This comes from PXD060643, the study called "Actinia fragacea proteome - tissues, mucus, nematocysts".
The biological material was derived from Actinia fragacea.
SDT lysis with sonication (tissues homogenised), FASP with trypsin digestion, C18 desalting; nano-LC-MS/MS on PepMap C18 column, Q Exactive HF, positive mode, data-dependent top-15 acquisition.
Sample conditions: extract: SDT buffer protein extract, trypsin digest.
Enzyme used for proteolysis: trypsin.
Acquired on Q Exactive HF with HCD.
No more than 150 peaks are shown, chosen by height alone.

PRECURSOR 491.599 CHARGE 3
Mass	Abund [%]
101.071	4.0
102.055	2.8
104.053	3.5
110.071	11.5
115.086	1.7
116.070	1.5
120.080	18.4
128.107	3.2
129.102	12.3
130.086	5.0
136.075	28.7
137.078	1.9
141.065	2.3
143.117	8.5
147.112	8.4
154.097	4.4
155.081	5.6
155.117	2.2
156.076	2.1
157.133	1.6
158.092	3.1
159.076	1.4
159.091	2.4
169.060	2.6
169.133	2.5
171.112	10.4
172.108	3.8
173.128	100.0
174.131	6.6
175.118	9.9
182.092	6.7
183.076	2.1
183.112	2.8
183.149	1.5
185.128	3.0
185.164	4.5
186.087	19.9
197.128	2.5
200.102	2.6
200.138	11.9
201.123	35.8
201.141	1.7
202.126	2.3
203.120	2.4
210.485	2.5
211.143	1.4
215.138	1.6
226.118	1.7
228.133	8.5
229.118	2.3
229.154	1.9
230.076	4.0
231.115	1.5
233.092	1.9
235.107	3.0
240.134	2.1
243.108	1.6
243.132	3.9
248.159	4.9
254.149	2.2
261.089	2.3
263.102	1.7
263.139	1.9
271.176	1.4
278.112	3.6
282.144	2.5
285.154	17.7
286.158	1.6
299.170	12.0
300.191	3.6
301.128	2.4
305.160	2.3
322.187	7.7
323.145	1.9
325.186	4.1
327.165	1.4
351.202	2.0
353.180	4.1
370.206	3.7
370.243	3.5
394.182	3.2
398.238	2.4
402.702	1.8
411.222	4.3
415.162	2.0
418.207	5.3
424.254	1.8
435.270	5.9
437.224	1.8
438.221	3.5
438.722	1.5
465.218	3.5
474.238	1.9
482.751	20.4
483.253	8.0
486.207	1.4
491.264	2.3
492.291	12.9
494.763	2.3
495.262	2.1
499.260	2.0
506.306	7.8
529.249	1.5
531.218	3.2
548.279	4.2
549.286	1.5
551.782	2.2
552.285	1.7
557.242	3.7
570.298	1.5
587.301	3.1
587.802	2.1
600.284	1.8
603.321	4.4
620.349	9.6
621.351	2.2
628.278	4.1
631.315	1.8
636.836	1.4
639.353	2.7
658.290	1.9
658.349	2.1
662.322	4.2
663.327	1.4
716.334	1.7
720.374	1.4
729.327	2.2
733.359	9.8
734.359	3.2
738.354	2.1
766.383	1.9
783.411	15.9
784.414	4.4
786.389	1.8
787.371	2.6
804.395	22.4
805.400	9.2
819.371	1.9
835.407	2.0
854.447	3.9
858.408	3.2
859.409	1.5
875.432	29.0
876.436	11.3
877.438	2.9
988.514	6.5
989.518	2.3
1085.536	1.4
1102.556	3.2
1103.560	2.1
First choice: SLVANLAAANHYTK
Posterior probability: 99%
Modified residues: none
Calculated monoisotopic mass: 1471.7783 Da
Matched intensity: 61%
Bonds covered: 12 of 13
Order taken from the database: S1-L2
Peak labels:
m/z 110.071: H immonium
m/z 116.070: y2-NH3++
m/z 129.102: y1-H2O
m/z 130.086: y1-NH3
m/z 136.075: Y immonium
m/z 137.078: Y immonium isotope
m/z 143.117: internal VA-CO
m/z 147.112: y1
m/z 157.133: internal LA-CO
m/z 158.092: internal AN-CO
m/z 171.112: internal VA
m/z 173.128: a2
m/z 174.131: a2 isotope
m/z 183.112: b2-H2O
m/z 185.128: internal LA
m/z 186.087: internal AN
m/z 200.138: internal NL-CO
m/z 201.123: b2
m/z 201.141: internal NL-CO isotope
m/z 202.126: b2 isotope
m/z 228.133: internal NL
m/z 248.159: y2
m/z 285.154: internal VAN
m/z 286.158: internal VAN isotope
m/z 299.170: internal ANL
m/z 300.191: b3
m/z 301.128: internal HY
m/z 323.145: internal ANH
m/z 370.206: internal ANLA
m/z 394.182: internal AANH
m/z 398.238: internal LVAN
m/z 402.702: y7++
m/z 411.222: y3
m/z 438.221: y8++
m/z 438.722: y8++ isotope
m/z 486.207: internal ANHY
m/z 494.763: y9++
m/z 495.262: y9++ isotope
m/z 548.279: y4
m/z 549.286: y4 isotope
m/z 551.782: y10++
m/z 552.285: y10++ isotope
m/z 587.301: y11++
m/z 587.802: y11++ isotope
m/z 636.836: y12++
m/z 662.322: y5
m/z 663.327: y5 isotope
m/z 716.334: y6-NH3
m/z 733.359: y6
m/z 734.359: y6 isotope
m/z 786.389: y7-H2O
m/z 787.371: y7-NH3
m/z 804.395: y7
m/z 805.400: y7 isotope
m/z 858.408: y8-NH3
m/z 859.409: y8-NH3 isotope
m/z 875.432: y8
m/z 876.436: y8 isotope
m/z 877.438: y8 2nd isotope
m/z 988.514: y9
m/z 989.518: y9 isotope
m/z 1085.536: y10-NH3
m/z 1102.556: y10
m/z 1103.560: y10 isotope